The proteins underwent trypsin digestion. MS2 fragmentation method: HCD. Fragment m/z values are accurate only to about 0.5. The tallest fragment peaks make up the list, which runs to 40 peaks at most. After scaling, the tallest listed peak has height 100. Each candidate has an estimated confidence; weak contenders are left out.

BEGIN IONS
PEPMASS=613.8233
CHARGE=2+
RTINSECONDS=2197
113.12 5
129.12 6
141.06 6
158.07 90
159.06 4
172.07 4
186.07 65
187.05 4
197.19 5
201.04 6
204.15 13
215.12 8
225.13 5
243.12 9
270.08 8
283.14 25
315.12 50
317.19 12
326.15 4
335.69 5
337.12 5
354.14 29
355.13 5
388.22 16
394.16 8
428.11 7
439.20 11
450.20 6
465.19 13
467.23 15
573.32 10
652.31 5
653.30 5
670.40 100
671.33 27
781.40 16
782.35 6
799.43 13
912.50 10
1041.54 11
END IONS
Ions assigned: {"204.15": "y2", "317.19": "y3", "388.22": "y4", "573.32": "y6", "670.40": "y7", "335.69": "y7^2", "799.43": "y8", "912.50": "y9", "1041.54": "y10", "186.07": "b2", "315.12": "b3", "428.11": "b4", "129.12": "y1-H2O", "652.31": "y7-H2O", "781.40": "y8-H2O", "158.07": "a2", "671.33": "y7 M+1"}
Assignment: (cam)-GAELEPGQALGK, 0.75; or something else, 0.25
Neutral mass: 1225.632 Da